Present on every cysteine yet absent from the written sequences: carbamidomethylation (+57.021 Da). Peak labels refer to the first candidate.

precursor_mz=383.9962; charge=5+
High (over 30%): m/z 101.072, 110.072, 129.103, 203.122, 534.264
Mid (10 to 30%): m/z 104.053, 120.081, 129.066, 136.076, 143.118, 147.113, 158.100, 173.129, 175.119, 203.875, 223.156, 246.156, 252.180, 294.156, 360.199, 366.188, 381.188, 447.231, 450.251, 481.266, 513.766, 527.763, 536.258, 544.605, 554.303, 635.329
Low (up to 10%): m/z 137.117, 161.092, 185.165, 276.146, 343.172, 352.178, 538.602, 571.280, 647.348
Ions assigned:
ion	m/z
H immonium	110.072
a2	101.072
y5	534.264
y4	447.231
b2	129.066
y1	175.119
y2	246.156
y3	360.199
int GVHS	381.188
y15+++	544.605
int GVH	294.156
y3-NH3	343.172
y6	647.348
Best match: GAGVHSGERPPHSLSSNAR (probable)
Modified residues: none
Formula: C78H126N30O27
Calculated monoisotopic mass: 1914.9409 Da
Share of listed intensity explained: 48%
Source protein: N-alpha-acetyltransferase 30 (NAA30, Q147X3)
Taxon: Homo sapiens

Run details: Sample organism: Homo sapiens. Conditions of this sample: strain: HEK293; material: cells; method: SILAC labelling; fraction: 13. Proteins were cut into peptides with trypsin. How were the ions fragmented? By HCD.